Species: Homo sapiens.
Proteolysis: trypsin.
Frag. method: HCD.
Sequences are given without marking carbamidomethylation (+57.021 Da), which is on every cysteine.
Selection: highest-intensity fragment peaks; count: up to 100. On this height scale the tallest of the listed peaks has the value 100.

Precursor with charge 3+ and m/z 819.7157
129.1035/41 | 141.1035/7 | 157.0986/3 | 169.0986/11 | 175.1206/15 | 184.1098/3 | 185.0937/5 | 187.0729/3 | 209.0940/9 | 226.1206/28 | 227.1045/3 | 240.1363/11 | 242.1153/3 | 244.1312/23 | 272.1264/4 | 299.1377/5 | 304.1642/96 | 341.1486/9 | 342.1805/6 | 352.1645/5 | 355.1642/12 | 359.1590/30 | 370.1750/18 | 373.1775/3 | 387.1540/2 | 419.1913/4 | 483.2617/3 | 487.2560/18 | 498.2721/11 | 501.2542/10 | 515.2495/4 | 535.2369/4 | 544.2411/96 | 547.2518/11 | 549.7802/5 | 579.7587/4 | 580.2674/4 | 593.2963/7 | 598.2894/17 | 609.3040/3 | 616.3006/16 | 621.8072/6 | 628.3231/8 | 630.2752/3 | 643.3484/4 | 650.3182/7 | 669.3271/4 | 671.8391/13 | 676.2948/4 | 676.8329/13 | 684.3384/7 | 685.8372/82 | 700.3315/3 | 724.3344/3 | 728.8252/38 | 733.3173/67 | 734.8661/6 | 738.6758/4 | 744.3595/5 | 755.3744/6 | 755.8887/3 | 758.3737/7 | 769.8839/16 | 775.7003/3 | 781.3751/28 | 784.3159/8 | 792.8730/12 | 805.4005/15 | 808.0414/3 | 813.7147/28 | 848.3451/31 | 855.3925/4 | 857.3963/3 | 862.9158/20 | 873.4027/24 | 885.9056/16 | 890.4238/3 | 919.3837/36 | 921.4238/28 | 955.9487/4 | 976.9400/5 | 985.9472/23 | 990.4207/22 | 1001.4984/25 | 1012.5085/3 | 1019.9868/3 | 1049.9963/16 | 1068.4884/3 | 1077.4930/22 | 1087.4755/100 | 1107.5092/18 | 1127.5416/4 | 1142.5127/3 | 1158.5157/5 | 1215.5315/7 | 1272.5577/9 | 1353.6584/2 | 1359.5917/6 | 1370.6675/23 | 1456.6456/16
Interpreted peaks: 141.1035 internal AP-CO; 157.0986 internal PS-CO; 169.0986 internal AP; 175.1206 y1; 185.0937 internal PS; 187.0729 internal GE; 226.1206 b2-H2O; 227.1045 b2-NH3; 240.1363 internal APA; 242.1153 internal PSG; 244.1312 b2; 299.1377 internal PSGG; 304.1642 y2; 341.1486 b3-H2O; 355.1642 internal PAAD; 359.1590 b3; 370.1750 internal PSGGA; 373.1775 internal DKE; 387.1540 internal EAGE; 419.1913 y3; 487.2560 b4; 501.2542 b9++; 535.2369 y10-H2O++; 544.2411 y10++; 547.2518 y4; 549.7802 b10++; 579.7587 y11++; 593.2963 b11++; 598.2894 b5-H2O; 616.3006 b5; 621.8072 b12++; 650.3182 b13++; 669.3271 b6-H2O; 676.2948 y5; 676.8329 b14-H2O++; 685.8372 b14++; 700.3315 y21+++; 728.8252 y15++; 733.3173 y6; 738.6758 y22+++; 744.3595 b7; 769.8839 b16++; 781.3751 y23+++; 792.8730 y16++; 805.4005 b17++; 813.7147 precursor-H2O+++; 848.3451 y7; 855.3925 b8-H2O; 857.3963 y17++; 862.9158 b18++; 873.4027 b8; 885.9056 y18++; 919.3837 y8; 921.4238 y19++; 955.9487 b20++; 976.9400 y20-H2O++; 985.9472 y20++; 990.4207 y9; 1001.4984 b9; 1019.9868 b21++; 1049.9963 y21++; 1068.4884 b22-H2O++; 1077.4930 b22++; 1087.4755 y10; 1107.5092 y22++; 1158.5157 y11; 1215.5315 y12; 1272.5577 y13; 1359.5917 y14; 1370.6675 b14; 1456.6456 y15
Possible sequences: {"DKDKEAGEKPSGGAPAADGEQDER": "99%"}
PTMs: none
Elemental formula: C98H157N31O43
Calculated mass: 2456.1052 Da
Bond coverage: 23 of 23
From protein: H2.0-like homeobox protein (HLX, Q14774)
Location: 342-365
Organism: Homo sapiens
Observed mass: 2456.125 Da